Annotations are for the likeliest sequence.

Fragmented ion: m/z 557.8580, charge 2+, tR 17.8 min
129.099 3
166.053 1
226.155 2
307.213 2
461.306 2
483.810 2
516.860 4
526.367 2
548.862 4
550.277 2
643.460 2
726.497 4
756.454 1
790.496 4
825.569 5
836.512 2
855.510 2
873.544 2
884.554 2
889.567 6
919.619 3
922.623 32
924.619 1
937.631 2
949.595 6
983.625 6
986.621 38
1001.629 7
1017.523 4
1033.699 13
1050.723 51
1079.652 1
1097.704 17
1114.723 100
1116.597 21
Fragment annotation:
m/z 986.621: y8
m/z 922.623: y8-CH4SO
m/z 889.567: y7
m/z 983.625: b8
m/z 825.569: y7-CH4SO
m/z 548.862: precursor-H2O++
m/z 726.497: y6-CH4SO
m/z 790.496: y6
m/z 919.619: b8-CH4SO
m/z 643.460: y5
m/z 307.213: b3-H2O
m/z 884.554: b7
m/z 226.155: b2
m/z 756.454: b6
Peptide candidates:
1) KPVM[+15.9949]KRKVL | 99%
Mods: oxidation on M4 | Matched intensity: 31% | Backbone bonds with an ion: 7 of 8 | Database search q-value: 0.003 | Measured neutral mass: 1113.701 Da

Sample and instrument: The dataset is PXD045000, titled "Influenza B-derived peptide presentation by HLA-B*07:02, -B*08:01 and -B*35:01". Derived from Homo sapiens. Recorded for this sample: strain: C1R.B*07:02; material: B-lymphoblastoid cells; genotype: transfected with HLA-B*07:02; treatment: uninfected; extract: HLA class I peptides immunopurified with W6/32 antibody; fraction: pool 9. No protease was used to prepare these peptides. MS/MS acquired on Q Exactive.